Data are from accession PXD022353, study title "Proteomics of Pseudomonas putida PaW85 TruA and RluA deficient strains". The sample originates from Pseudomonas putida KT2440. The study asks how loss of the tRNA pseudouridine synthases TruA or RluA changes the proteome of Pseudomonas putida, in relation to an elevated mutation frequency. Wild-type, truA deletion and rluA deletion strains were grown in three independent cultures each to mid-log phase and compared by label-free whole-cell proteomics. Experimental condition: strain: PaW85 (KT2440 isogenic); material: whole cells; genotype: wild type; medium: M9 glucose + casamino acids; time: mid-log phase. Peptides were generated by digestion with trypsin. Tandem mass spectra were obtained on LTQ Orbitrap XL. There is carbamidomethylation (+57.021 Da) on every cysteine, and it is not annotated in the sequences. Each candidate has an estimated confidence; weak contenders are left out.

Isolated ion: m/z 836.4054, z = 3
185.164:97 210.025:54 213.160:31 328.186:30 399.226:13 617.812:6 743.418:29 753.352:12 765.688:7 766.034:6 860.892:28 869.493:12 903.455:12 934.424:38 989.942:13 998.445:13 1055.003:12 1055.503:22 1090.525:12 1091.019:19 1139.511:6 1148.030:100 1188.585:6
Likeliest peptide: LVDALQFHEEHGEVCPANWKK - 99%
Modifications: only the fixed ones
Bonds covered: 10 of 20
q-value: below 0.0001
Protein: Thioredoxin peroxidase (tsaA, Q88NW9)
Taxon: Pseudomonas putida
Measured neutral mass: 2506.194 Da
Ion assignments: a(2) at 185.16, b(2) at 213.16, b(3) at 328.19, b(4) at 399.23, y(6) at 743.42, b(13)++ at 753.35, y(19)+++ at 765.69, y(14)++ at 860.89, y(7) at 903.46, y(15)++ at 934.42, y(16)-NH3++ at 989.94, y(16)++ at 998.45, y(17)++ at 1055.00, y(17)++ 13C at 1055.50, y(18)++ at 1090.53, y(18)++ 13C at 1091.02, y(19)-NH3++ at 1139.51, y(19)++ at 1148.03, y(10) at 1188.59